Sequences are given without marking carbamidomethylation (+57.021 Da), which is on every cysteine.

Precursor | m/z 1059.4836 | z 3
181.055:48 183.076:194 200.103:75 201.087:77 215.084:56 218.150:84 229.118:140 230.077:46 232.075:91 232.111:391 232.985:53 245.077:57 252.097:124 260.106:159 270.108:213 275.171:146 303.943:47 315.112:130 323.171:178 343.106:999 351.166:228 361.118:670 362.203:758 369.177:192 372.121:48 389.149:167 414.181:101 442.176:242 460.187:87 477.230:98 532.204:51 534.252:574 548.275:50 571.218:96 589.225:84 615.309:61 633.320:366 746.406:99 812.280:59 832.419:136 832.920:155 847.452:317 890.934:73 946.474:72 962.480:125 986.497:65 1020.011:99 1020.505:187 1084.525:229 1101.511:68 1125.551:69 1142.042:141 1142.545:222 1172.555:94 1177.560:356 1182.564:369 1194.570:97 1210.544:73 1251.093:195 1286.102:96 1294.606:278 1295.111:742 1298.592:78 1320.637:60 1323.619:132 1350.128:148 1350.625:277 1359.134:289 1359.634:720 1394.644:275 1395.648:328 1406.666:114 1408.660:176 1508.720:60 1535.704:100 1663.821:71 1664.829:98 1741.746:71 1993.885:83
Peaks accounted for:
| m/z | ion |
|---|---|
| 218.15 | y2+ |
| 275.17 | y3+ |
| 362.20 | y4+ |
| 477.23 | y5+ |
| 534.25 | y6+ |
| 633.32 | y7+ |
| 746.41 | y8+ |
| 847.45 | y9+ |
| 962.48 | y10+ |
| 1125.55 | y11+ |
| 1182.56 | y12+ |
| 1394.64 | y14+ |
| 1663.82 | y16+ |
| 832.42 | y16++ |
| 946.47 | y18++ |
| 1020.01 | y19++ |
| 1084.53 | y20++ |
| 1142.04 | y21++ |
| 1177.56 | y22++ |
| 1251.09 | y23++ |
| 1294.61 | y24++ |
| 1359.13 | y25++ |
| 1408.66 | y26++ |
| 201.09 | b2+ |
| 361.12 | b3+ |
| 460.19 | b4+ |
| 589.23 | b5+ |
| 615.31 | y7-H2O+ |
| 1286.10 | y24-NH3++ |
| 1350.13 | y25-H2O++ |
| 183.08 | b2-H2O+ |
| 343.11 | b3-H2O+ |
| 442.18 | b4-H2O+ |
| 571.22 | b5-H2O+ |
| 229.12 | VE internal |
| 232.08 | AC internal |
| 232.11 | CV-CO internal |
| 245.08 | DE internal |
| 260.11 | CV internal |
| 270.11 | PDG internal |
| 389.15 | CVE internal |
| 832.92 | y16++ isotope |
| 1020.51 | y19++ isotope |
| 1142.55 | y21++ isotope |
| 1295.11 | y24++ isotope |
| 1350.63 | y25-H2O++ isotope |
| 1359.63 | y25++ isotope |
| 1395.65 | y14+ isotope |
| 1664.83 | y16+ isotope |
Proposed sequence: EACVESFADEFIDRLPDGYDTIVGDSGAK, 99%
Mods: only the fixed ones | Chemical formula: C137H206N34O51S | Calculated monoisotopic mass: 3175.4292 Da | Mass error: -0.1 ppm | Explained intensity: 82% | Backbone bonds with an ion: 23 of 28 | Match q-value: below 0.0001 | Protein: Uncharacterized protein (CTHT_0057800, G0SCM9) | Protein positions: 564-592 | Taxon: Chaetomium thermophilum | Order not shown by the fragments: E1-A2, I12-D13, R14-L15, P16-D17, A28-K29

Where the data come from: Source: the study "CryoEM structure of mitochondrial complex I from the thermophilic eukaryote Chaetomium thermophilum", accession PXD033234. The sample was obtained from Thermochaetoides thermophila. The sample: material: purified mitochondrial complex I. The peptides come from proteins digested with trypsin. MS instrument: Orbitrap Fusion Lumos | fragmentation: HCD.